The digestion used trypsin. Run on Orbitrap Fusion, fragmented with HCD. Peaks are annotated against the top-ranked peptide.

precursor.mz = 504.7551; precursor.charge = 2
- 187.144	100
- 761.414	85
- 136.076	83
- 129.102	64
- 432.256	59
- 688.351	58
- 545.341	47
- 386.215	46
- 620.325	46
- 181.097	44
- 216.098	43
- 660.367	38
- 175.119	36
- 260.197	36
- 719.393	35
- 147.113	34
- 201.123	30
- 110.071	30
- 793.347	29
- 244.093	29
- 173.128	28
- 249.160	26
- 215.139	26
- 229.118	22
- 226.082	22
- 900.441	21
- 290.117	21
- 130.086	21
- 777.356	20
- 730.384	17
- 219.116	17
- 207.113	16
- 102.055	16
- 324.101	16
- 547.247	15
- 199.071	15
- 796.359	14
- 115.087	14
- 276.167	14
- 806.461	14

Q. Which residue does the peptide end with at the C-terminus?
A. Lysine (K)

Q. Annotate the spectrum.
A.
- y1 +K, 147.113
- y2 +L, 260.197
- y6, 620.325
- y7 +V, 719.393
- b3 +AAM[Oxidation], 290.117
- y1-H2O, 129.102
- y1-NH3, 130.086
- a2, 115.087

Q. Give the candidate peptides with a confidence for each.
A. AAM[Oxidation]VSASDLK
Chance of being right: 0.99